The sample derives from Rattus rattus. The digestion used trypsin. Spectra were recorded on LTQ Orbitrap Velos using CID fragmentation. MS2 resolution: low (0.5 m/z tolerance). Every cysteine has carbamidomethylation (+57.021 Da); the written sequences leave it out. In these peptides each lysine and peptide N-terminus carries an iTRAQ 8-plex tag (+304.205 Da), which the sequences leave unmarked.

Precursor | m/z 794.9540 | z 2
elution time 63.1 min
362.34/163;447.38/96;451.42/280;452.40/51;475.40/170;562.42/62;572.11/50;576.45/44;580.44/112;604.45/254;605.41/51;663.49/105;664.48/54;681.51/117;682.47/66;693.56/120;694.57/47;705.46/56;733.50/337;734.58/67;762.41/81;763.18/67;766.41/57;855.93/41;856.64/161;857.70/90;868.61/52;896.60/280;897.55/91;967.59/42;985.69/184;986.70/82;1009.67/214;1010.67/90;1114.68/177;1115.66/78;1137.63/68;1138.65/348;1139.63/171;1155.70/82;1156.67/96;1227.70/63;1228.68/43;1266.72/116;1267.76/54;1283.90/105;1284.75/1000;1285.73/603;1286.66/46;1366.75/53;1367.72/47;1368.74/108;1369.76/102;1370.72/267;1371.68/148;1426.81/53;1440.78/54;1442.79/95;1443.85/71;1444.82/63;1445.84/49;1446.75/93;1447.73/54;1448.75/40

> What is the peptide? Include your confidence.
GLEEYLEK (0.99)

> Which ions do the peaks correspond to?
362.34 -> b(1), 447.38 -> a(2), 451.42 -> y(1), 452.40 -> y(1) 13C, 475.40 -> b(2), 562.42 -> y(2)-H2O, 576.45 -> a(3), 580.44 -> y(2), 604.45 -> b(3), 605.41 -> b(3) 13C, 693.56 -> y(3), 694.57 -> y(3) 13C, 705.46 -> a(4), 733.50 -> b(4), 734.58 -> b(4) 13C, 856.64 -> y(4), 857.70 -> y(4) 13C, 868.61 -> a(5), 896.60 -> b(5), 897.55 -> b(5) 13C, 967.59 -> y(5)-H2O, 985.69 -> y(5), 986.70 -> y(5) 13C, 1009.67 -> b(6), 1010.67 -> b(6) 13C, 1114.68 -> y(6), 1115.66 -> y(6) 13C, 1138.65 -> b(7), 1139.63 -> b(7) 13C, 1227.70 -> y(7), 1228.68 -> y(7) 13C

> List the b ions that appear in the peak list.
b1, b2, b3, b4, b5, b6 and b7.

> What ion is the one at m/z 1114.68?
m/z 1114.68 represents y(6), namely the last 6 residues (EEYLEK), charge 1+.

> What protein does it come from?
Sorting nexin-27 (Snx27, Q8K4V4, Rattus norvegicus), residues 236 to 243.

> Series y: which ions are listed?
y1, y2, y3, y4, y5, y6 and y7.